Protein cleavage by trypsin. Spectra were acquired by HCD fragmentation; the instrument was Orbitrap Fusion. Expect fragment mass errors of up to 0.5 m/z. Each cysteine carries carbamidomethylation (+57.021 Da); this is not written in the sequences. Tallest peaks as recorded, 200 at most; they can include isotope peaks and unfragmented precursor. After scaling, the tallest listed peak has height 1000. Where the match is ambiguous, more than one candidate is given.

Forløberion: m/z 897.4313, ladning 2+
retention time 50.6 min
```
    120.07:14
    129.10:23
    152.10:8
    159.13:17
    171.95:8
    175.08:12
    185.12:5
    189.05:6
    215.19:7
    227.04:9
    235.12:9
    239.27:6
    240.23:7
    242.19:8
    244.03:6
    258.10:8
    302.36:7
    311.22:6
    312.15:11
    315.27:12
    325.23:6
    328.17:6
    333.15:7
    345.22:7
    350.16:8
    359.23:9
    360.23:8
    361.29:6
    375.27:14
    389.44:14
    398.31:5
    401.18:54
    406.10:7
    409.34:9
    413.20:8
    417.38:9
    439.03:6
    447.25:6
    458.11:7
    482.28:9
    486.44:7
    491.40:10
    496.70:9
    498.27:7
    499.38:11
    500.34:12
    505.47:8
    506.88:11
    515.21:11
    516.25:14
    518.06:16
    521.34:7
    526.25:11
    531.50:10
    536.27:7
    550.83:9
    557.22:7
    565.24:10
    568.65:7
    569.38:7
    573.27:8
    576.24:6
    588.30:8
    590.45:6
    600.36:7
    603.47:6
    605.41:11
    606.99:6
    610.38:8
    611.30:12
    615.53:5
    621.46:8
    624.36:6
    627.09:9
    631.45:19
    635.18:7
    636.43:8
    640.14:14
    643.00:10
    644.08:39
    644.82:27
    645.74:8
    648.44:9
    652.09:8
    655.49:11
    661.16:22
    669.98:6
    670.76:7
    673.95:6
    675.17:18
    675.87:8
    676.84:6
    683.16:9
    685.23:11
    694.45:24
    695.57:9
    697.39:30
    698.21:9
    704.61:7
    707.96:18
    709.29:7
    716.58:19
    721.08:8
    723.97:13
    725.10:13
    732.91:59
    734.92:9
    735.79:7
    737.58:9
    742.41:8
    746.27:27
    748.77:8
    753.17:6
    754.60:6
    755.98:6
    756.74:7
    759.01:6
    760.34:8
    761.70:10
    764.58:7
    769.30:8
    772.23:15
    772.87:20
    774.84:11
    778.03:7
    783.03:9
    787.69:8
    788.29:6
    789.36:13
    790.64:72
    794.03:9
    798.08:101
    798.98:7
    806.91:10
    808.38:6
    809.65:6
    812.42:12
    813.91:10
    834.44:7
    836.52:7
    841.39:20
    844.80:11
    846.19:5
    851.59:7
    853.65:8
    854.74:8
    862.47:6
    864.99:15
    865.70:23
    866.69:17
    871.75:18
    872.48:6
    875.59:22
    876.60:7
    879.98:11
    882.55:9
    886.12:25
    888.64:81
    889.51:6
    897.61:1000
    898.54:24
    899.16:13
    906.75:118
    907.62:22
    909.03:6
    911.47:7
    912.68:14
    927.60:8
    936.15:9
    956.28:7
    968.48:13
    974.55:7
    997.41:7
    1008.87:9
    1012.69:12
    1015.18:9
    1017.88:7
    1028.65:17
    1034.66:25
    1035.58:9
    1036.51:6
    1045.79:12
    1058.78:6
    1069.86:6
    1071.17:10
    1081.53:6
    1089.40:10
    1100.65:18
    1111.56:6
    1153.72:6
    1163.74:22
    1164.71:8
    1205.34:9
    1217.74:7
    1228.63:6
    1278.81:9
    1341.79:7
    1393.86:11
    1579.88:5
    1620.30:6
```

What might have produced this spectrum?
ITDADDEKPDATSFLR
Estimated probability: 0.99

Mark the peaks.
mz,ion
120.07,immonium F
175.08,y1
215.19,b2
302.36,a3
312.15,b3-18
401.18,b4
417.38,y3-18
498.27,b5-18
516.25,b5
518.06,y9^2
603.47,a6
605.41,y5-18
631.45,b6
640.14,y11^2
694.45,y6
695.57,y6+i
697.39,y12^2
732.91,y13^2
742.41,b7-18
760.34,b7
790.64,y14^2
809.65,y7
888.64,prec-18^2
906.75,y8
907.62,y8+i
968.48,b9-17
1034.66,y9
1035.58,y9+i
1100.65,b10
1163.74,y10
1164.71,y10+i
1278.81,y11
1341.79,b13-18
1393.86,y12
1579.88,y14

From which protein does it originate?
M48 family metallopeptidase (KEC54_11540, A0AAX3WL29), residues 302 to 317 (shared; other genes: 1).